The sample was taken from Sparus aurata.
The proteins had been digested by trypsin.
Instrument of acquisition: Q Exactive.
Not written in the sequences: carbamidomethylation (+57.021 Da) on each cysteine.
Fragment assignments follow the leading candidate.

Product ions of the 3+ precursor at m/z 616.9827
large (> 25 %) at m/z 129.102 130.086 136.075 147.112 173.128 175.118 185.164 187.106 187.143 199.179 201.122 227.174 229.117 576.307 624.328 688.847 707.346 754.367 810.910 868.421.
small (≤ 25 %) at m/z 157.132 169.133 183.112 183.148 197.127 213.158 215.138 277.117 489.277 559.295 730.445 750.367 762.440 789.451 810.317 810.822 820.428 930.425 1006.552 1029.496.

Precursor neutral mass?
It is 1847.926 Da, since (m/z − 1.00728) × 3 gives that value.

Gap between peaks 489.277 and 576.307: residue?
It works out to 87.030, which fits serine (S) (residue mass 87.032).

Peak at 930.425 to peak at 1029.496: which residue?
The gap equals 99.071 and corresponds to valine (V), which has a residue mass of 99.068.

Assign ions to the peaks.
mz,ion
175.118,y(1)
489.277,y(4)
576.307,y(5)
707.346,y(6)
820.428,y(7)
624.328,y(11)++
688.847,y(12)++
754.367,y(13)++
810.910,y(14)++
868.421,y(15)++
229.117,b(2)
930.425,b(8)
1029.496,b(9)
201.122,a(2)
185.164,int. VL-CO
213.158,int. VL

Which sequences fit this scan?
LDIMEGRDVLMSLNSR
Match confidence: high